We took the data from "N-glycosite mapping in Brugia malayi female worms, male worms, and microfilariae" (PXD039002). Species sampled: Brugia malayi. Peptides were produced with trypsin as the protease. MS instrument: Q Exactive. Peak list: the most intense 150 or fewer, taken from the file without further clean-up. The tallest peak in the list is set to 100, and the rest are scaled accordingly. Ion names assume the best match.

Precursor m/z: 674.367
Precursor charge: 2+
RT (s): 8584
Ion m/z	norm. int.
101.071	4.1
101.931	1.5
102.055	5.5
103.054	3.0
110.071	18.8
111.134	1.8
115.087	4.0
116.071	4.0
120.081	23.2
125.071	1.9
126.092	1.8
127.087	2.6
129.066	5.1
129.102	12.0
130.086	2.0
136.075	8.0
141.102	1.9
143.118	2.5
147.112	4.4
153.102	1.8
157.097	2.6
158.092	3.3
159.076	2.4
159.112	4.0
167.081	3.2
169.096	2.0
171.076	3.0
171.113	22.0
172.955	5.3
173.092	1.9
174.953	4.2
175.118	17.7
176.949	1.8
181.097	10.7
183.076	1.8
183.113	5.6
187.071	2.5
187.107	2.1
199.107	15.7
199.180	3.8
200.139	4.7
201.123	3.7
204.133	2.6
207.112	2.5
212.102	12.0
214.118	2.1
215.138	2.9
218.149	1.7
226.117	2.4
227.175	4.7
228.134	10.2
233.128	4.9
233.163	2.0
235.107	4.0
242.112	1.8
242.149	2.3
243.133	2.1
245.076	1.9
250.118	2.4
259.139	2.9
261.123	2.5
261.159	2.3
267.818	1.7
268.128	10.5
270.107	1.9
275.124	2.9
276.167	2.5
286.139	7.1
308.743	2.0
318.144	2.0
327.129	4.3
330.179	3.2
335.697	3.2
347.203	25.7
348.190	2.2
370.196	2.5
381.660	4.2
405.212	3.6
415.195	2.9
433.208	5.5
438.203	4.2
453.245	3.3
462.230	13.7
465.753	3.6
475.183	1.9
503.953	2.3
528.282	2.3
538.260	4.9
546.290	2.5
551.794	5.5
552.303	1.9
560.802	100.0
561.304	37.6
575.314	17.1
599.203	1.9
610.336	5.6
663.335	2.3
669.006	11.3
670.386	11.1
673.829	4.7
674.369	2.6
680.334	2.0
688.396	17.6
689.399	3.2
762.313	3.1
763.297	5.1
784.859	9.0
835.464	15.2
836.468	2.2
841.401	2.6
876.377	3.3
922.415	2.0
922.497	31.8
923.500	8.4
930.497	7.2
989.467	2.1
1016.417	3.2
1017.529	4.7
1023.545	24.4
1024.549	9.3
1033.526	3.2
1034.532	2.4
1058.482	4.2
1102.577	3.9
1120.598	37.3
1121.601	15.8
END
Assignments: 175.118 [y1], 276.167 [y2], 347.203 [y3], 462.230 [y4], 575.314 [y5], 688.396 [y6], 835.464 [y7], 922.497 [y8], 1023.545 [y9], 1120.598 [y10], 560.802 [y10(2+)], 610.336 [y11(2+)], 129.066 [b2], 228.134 [b3], 158.092 [y1-NH3], 259.139 [y2-NH3], 330.179 [y3-NH3], 670.386 [y6-H2O], 335.697 [y6-H2O(2+)], 1102.577 [y10-H2O], 551.794 [y10-H2O(2+)], 101.071 [a2], 200.139 [a3], 674.369 [prec(2+)], 129.102 [int. GV-CO], 157.097 [int. GV], 159.076 [int. DA-CO], 171.113 [int. PT-CO], 173.092 [int. AT], 181.097 [int. PT-H2O], 187.071 [int. DA], 199.107 [int. PT], 199.180 [int. LI-CO], 207.112 [int. SF-CO], 227.175 [int. LI], 233.163 [int. FL-CO], 235.107 [int. SF], 261.159 [int. FL], 268.128 [int. PTS-H2O], 286.139 [int. PTS], 348.190 [int. SFL], 433.208 [int. PTSF], 546.290 [int. PTSFL], 120.081 [immonium F], 561.304 [y10(2+) M+1], 689.399 [y6 M+1], 836.468 [y7 M+1], 923.500 [y8 M+1], 1024.549 [y9 M+1], 1121.601 [y10 M+1]
What it could be: {"AGVPTSFLIDATR": "firm, 99%"}
PTMs: none | Elemental formula: C60H98N16O19 | Intensity explained: 68% | Backbone bonds with an ion: 11 of 12 | Residues the ladder does not order: A1-G2